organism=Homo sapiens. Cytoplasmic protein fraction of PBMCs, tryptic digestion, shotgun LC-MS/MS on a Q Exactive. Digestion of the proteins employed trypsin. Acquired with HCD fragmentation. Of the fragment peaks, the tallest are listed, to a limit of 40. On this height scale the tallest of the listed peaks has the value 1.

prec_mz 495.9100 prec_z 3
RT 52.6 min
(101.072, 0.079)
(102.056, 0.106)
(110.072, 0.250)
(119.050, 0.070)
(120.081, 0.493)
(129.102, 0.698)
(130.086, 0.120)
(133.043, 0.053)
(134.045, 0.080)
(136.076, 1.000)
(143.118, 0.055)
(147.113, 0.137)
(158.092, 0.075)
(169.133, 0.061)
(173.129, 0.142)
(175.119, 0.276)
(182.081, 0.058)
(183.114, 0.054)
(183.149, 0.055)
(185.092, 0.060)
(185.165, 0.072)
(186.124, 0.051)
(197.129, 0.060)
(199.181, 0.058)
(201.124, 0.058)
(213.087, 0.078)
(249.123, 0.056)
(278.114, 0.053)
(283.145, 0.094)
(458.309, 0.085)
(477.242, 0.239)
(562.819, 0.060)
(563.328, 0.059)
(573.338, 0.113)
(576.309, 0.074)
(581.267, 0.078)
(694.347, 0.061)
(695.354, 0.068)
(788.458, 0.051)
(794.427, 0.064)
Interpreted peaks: 102.056: Imm-E; 120.081: Imm-F; 136.076: Imm-Y; 158.092: y1-NH3+; 175.119: y1+; 283.145: a2+; 458.309: y4+; 573.338: y5+; 788.458: y7+
Peptide: YFEEESKDLAVR
P(correct): 90%
Modified residues: none; Molecular formula: C66H100N16O23; Calculated monoisotopic mass: 1484.7147 Da; Precursor neutral mass: 1484.708 Da; Stretches of unproven order: Y1-E5, S6-K7, L9-V11